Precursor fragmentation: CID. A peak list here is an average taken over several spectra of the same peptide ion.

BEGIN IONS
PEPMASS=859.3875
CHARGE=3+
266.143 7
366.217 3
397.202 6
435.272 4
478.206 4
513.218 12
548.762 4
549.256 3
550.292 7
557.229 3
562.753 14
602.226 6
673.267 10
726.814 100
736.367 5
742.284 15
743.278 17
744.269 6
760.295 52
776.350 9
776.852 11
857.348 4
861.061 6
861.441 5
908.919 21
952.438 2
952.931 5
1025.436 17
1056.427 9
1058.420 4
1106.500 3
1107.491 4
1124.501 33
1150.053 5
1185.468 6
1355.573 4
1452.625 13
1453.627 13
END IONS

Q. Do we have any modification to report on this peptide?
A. Yes. Mods: carbamidomethylation on C1, carbamidomethylation on C18 and carbamidomethylation on C19.

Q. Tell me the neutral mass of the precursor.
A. Neutral mass: 2575.141 Da; formula: (m/z − 1.00728) × 3.

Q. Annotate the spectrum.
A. [(435.272, "y3"), (550.292, "y4"), (736.367, "y5"), (1056.427, "y7"), (1185.468, "y8"), (1355.573, "y10"), (1452.625, "y11"), (726.814, "y11^2"), (776.350, "y12^2"), (908.919, "y15^2"), (952.438, "y16^2"), (602.226, "b7"), (673.267, "b8"), (760.295, "b9"), (857.348, "b10"), (1025.436, "b12"), (1124.501, "b13"), (742.284, "b9-H2O"), (1106.500, "b13-H2O"), (266.143, "int. PPA"), (397.202, "int. PGLE"), (557.229, "int. PGLEC(cam)"), (776.852, "y12^2+i"), (952.931, "y16^2+i"), (1107.491, "b13-H2O+i"), (1453.627, "y11+i")]

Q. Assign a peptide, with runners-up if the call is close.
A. C(cam)AAGGNAASPPAVPGLEC(cam)C(cam)WDIFR
Probability: 99%